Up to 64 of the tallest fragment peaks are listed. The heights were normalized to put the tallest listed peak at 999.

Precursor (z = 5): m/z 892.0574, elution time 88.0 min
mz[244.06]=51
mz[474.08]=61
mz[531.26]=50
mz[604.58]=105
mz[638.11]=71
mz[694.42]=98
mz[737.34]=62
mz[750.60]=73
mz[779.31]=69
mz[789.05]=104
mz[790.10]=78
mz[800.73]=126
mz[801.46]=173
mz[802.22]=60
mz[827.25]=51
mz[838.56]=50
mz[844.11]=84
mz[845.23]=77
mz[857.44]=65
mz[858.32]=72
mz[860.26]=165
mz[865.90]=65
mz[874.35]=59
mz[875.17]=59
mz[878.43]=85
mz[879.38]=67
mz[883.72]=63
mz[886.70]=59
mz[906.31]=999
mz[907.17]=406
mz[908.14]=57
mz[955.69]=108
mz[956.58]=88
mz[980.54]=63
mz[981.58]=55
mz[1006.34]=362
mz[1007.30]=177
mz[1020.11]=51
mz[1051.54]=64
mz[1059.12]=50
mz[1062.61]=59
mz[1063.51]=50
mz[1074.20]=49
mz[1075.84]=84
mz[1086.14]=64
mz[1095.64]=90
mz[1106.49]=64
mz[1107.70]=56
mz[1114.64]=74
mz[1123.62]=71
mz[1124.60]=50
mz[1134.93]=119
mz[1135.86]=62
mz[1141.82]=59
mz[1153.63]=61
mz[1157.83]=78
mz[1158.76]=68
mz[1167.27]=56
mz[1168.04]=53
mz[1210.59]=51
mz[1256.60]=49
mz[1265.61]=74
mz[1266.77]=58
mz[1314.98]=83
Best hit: EASKEDVGTYELC[Glutathione]VSNSAGSITVPITIIVLDRPGPPGPIR
Confidence: 30%
Alternatives: none
Neutral mass: 4455.251 Da
Explained peaks:
mz[244.06]=51 n/a
mz[474.08]=61 n/a
mz[531.26]=50 n/a
mz[604.58]=105 n/a
mz[638.11]=71 n/a
mz[694.42]=98 n/a
mz[737.34]=62 n/a
mz[750.60]=73 n/a
mz[779.31]=69 n/a
mz[789.05]=104 n/a
mz[790.10]=78 n/a
mz[800.73]=126 n/a
mz[801.46]=173 y15++
mz[802.22]=60 n/a
mz[827.25]=51 n/a
mz[838.56]=50 n/a
mz[844.11]=84 n/a
mz[845.23]=77 n/a
mz[857.44]=65 n/a
mz[858.32]=72 n/a
mz[860.26]=165 n/a
mz[865.90]=65 b13++
mz[874.35]=59 n/a
mz[875.17]=59 n/a
mz[878.43]=85 n/a
mz[879.38]=67 n/a
mz[883.72]=63 n/a
mz[886.70]=59 n/a
mz[906.31]=999 y17++
mz[907.17]=406 n/a
mz[908.14]=57 n/a
mz[955.69]=108 y18++
mz[956.58]=88 n/a
mz[980.54]=63 n/a
mz[981.58]=55 n/a
mz[1006.34]=362 y19++
mz[1007.30]=177 n/a
mz[1020.11]=51 n/a
mz[1051.54]=64 n/a
mz[1059.12]=50 n/a
mz[1062.61]=59 n/a
mz[1063.51]=50 n/a
mz[1074.20]=49 n/a
mz[1075.84]=84 n/a
mz[1086.14]=64 n/a
mz[1095.64]=90 n/a
mz[1106.49]=64 n/a
mz[1107.70]=56 n/a
mz[1114.64]=74 n/a
mz[1123.62]=71 b19++
mz[1124.60]=50 n/a
mz[1134.93]=119 y22++
mz[1135.86]=62 n/a
mz[1141.82]=59 n/a
mz[1153.63]=61 n/a
mz[1157.83]=78 n/a
mz[1158.76]=68 n/a
mz[1167.27]=56 b20++
mz[1168.04]=53 n/a
mz[1210.59]=51 n/a
mz[1256.60]=49 n/a
mz[1265.61]=74 n/a
mz[1266.77]=58 n/a
mz[1314.98]=83 n/a

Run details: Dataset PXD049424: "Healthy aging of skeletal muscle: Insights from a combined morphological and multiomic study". The biological material was derived from Homo sapiens. Sample details: material: skeletal muscle biopsy; clinical group: healthy (no neuromuscular disorder); extract: whole tissue protein lysate, tryptic digest. Protein cleavage by trypsin. Run on Orbitrap Fusion Lumos, fragmented with HCD. The fragment scans are low resolution (about ±0.5 m/z).